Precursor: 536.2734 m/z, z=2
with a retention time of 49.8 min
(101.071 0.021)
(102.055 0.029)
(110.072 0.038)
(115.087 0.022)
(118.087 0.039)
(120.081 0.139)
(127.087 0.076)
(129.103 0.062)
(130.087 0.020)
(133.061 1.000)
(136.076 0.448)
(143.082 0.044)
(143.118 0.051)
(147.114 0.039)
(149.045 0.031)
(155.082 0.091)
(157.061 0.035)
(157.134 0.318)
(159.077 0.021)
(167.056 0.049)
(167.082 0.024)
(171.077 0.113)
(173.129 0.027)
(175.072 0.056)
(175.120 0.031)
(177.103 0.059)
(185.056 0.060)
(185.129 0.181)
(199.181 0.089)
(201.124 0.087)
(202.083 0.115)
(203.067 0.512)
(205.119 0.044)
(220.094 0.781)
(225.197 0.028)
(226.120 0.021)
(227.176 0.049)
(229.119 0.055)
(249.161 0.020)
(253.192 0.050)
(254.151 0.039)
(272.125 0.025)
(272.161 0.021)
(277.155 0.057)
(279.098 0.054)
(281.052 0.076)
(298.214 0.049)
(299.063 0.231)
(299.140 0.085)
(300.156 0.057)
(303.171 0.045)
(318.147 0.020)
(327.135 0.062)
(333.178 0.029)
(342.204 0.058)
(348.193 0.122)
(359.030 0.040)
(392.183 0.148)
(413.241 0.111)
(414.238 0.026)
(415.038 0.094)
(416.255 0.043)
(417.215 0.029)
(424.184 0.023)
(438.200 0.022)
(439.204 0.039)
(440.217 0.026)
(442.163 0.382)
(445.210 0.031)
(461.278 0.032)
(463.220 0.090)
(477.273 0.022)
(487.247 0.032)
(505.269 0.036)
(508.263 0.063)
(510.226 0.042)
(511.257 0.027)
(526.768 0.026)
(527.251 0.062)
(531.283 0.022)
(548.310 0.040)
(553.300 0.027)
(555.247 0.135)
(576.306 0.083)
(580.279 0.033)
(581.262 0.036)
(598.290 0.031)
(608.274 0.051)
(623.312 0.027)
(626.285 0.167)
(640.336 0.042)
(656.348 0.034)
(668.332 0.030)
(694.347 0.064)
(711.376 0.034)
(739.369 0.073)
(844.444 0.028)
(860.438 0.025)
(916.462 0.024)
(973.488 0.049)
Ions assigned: y(1) (133.061), y(2) (220.094), y(3) (333.178), b(2) (185.129), b(3) (348.193), b(4) (511.257), b(5) (626.285), b(6) (739.369), y(2)-18 (202.083), y(2)-17 (203.067), b(5)-18 (608.274), a(2) (157.134), a(5) (598.290), a(6) (711.376), int. IS-28 (173.129), int. LI-28 (199.181), int. IS (201.124), int. LI (227.176), int. DL (229.119), int. LY-28 (249.161), int. LY (277.155), int. YD (279.098), int. YY-28 (299.140), int. YY (327.135), int. DLI (342.204), int. YDL (392.183), int. LYY (440.217), int. YYD (442.163), int. YDLI (505.269), int. LYYD (555.247), imm Y (136.076)
Leading candidate: ALYYDLISN
Match confidence: 0.99
Chemical formula: C50H74N10O16 | Precursor error: +3.6 ppm | Intensity explained: 62% | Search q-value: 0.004 | Precursor neutral mass: 1070.532 Da | Cleavage: one end was not made by the enzyme | Order not fixed by the main ion series: A1-L2

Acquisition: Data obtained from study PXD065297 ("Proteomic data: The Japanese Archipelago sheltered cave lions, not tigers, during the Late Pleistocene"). Conditions of this sample: organism: Panthera leo; material: bone; setting: modern museum specimen; extract: ammonium bicarbonate extraction, trypsin digestion. Proteins were subjected to digestion with trypsin. Instrument: Orbitrap Exploris 480, HCD.